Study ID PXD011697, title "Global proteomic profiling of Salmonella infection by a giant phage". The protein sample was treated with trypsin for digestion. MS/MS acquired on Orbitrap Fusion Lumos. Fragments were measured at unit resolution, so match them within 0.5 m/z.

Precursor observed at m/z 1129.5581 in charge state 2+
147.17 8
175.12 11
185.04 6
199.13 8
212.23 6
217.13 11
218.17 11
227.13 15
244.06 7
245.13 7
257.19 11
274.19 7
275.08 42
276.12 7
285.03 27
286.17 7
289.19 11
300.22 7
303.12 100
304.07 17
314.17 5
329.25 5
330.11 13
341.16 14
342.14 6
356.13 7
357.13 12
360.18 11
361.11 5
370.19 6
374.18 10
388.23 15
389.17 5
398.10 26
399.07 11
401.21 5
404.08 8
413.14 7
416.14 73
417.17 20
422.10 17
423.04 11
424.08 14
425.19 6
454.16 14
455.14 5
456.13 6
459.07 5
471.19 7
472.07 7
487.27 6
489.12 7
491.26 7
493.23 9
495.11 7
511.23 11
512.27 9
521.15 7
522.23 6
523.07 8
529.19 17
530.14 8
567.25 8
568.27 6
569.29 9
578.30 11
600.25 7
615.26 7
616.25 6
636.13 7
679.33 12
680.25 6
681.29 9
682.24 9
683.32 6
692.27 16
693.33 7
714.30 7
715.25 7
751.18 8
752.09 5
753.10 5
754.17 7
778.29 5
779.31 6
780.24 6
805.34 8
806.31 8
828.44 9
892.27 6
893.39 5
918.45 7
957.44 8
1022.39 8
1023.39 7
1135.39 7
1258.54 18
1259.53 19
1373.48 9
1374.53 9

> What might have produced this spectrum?
[Delta:H(2)C(2)]-EM[Oxidation]LIADGIDPNELLNSMAAAK
Chance of being right: 90%
Other candidates: none close

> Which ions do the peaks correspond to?
ion	m/z
b2	303.12
b3	416.14
a2	275.08
b2-18	285.03
b3-18	398.10
b3 iso1	417.17
y12	1258.54
b4	529.19
y7	692.27
a3	388.23
y4	360.18
y3	289.19
y6	578.30
b4-18	511.23
y13	1373.48
y13 iso1	1374.53
y8	805.34
b4 iso1	530.14
y1	147.17
b6	715.25
y7 iso1	693.33
b5	600.25
y9	918.45
y5	491.26

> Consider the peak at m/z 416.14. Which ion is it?
The peak at m/z 416.14 belongs to b3, i.e. the first 3 residues (EML), charge 1+.

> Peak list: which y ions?
y1, y3, y4, y5, y6, y7, y8, y9, y12 and y13.

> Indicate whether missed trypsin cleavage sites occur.
No site was missed.